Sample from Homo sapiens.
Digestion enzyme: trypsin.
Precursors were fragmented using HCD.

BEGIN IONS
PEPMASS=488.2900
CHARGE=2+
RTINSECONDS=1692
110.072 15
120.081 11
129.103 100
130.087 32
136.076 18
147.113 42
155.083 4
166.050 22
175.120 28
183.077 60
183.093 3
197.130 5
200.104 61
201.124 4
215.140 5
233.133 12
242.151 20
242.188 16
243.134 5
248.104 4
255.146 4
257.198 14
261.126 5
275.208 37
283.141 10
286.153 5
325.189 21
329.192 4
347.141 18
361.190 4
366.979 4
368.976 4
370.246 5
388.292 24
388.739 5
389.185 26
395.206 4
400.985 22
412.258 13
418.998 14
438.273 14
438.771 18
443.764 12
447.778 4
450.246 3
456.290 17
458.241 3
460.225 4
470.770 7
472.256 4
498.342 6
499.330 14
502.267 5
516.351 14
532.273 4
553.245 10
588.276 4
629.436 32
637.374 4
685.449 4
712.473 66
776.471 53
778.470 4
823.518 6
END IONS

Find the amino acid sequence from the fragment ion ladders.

A precursor at m/z 488.2900 with charge 2+ means a neutral mass of 974.565 Da.

y-ion ladder, read starting at the C-terminus, from H2O plus a proton (19.018):
y1 147.113: +128.095 = K
y2 275.208: +128.095 = K
y3 388.292: +113.084 = L/I
y4 516.351: +128.059 = Q
y5 629.436: +113.085 = L/I
y6 776.471: +147.035 = M(+15.99)
The gap from the last y ion to the whole peptide (MH+) is 199.10, which corresponds to a mass that would fit A + Q

b series | from N-terminus | start H+ (1.007):
b2 200.104: +199.097 = a mass that would fit A + Q
b3 347.141: +147.037 = M(+15.99)
b4 460.225: +113.084 = L/I
b5 588.276: +128.051 = Q
Interval from the last b ion to the full peptide (MH+ less H2O): 369.29 = an unassigned stretch

Combined: [199.097]M(ox)LQLKK. These steps give only the mass of each gap. L = Leu or Ile.

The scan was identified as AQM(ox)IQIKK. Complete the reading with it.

AQ accounts for the 199.097 gap (calc. 199.096).
Total: 974.558 Da calculated, 974.565 Da from the precursor.

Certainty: probable, 90%
Peak assignments:
ion	m/z
y1	147.113
y2	275.208
y3	388.292
y4	516.351
y5	629.436
y6	776.471
y6(2+)	388.739
b2	200.104
b3	347.141
b4	460.225
b5	588.276
y1-18	129.103
y1-17	130.087
y2-18	257.198
y4-18	498.342
y4-17	499.330
y6-64	712.473
b2-17	183.077
b3-64	283.141
p-64(2+)	456.290
QIK internal	370.246
QM(ox)I internal	389.185
M(ox)IQI internal	502.267